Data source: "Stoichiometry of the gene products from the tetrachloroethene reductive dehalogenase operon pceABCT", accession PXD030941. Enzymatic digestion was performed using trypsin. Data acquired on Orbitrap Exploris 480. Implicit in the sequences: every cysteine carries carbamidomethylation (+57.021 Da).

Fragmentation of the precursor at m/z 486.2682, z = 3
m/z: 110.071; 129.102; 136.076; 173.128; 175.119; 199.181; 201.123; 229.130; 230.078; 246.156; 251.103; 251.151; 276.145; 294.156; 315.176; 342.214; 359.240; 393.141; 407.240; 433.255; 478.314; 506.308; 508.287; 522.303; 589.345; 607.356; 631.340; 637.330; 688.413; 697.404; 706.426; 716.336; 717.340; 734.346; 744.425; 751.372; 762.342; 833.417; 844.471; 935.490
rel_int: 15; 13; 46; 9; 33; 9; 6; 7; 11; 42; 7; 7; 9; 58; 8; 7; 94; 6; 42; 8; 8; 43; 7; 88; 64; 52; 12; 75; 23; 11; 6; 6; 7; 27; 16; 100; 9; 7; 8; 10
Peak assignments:
* 175.119 = y1
* 246.156 = y2
* 359.240 = y3
* 522.303 = y4
* 637.330 = y5
* 751.372 = y6
* 294.156 = b3
* 407.240 = b4
* 506.308 = b5
* 607.356 = b6
* 706.426 = b7
* 935.490 = b9
* 229.130 = y2-NH3
* 342.214 = y3-NH3
* 734.346 = y6-NH3
* 833.417 = y7-NH3
* 276.145 = b3-H2O
* 589.345 = b6-H2O
* 688.413 = b7-H2O
* 129.102 = a2
* 478.314 = a5
* 173.128 = internal VT-CO
* 201.123 = internal VT
* 230.078 = internal ND
* 251.151 = internal HI
* 393.141 = internal NDY
* 110.071 = immonium H
* 136.076 = immonium Y
Sequences that fit:
1) GVHIVTVNDYLAR, probability 99%
Modified residues: none | Elemental formula: C65H105N19O19 | Explained intensity: 89% | Bonds covered: 10 of 12 | Neutral mass: 1455.783 Da